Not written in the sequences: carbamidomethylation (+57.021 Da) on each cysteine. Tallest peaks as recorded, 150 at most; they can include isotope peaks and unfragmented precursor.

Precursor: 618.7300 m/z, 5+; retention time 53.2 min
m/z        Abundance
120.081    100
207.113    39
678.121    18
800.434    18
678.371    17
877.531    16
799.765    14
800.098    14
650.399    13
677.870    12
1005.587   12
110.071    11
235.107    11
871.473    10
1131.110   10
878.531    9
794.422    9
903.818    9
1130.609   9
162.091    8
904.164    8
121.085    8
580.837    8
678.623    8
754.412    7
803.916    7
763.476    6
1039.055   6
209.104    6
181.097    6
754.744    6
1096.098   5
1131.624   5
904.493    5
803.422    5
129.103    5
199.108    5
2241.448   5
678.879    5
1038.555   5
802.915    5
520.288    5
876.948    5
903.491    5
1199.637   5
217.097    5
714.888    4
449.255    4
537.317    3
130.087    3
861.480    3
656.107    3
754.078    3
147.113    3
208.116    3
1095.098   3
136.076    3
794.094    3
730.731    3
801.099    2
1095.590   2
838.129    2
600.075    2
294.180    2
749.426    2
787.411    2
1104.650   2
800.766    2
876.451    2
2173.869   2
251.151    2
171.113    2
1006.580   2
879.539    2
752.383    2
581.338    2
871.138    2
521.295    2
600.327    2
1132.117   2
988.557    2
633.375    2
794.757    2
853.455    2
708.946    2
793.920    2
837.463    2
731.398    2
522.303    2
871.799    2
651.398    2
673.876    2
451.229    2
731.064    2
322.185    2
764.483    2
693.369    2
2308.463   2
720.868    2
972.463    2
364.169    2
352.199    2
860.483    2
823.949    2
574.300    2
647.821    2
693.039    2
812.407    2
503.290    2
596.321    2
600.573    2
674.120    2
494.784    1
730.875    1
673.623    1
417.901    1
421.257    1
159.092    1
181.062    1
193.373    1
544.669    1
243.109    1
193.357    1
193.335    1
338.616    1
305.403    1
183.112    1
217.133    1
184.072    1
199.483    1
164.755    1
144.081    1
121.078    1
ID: [+42.0106]-M[+15.9949]LQWVLALTLTQNGDNLDQGGIGVLSFK
How sure: weak
Precursor neutral mass: 3088.614 Da
Matched peaks: 147.11 y(1); 294.18 y(2); 650.40 y(6); 763.48 y(7); 877.53 y(9); 1005.59 y(10); 503.29 y(10)^2+; 129.10 y(1)-18; 130.09 y(1)-17; 633.38 y(6)-17; 860.48 y(9)-17; 988.56 y(10)-17; 494.78 y(10)-17^2+; 812.41 b(6)-17; 243.11 internal QGG; 120.08 F immonium; 159.09 W immonium; 121.09 F immonium M+1; 651.40 y(6) M+1; 764.48 y(7) M+1; 878.53 y(9) M+1; 879.54 y(9) M+2

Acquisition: Organism(s): Homo sapiens. Tandem mass spectra were obtained by HCD.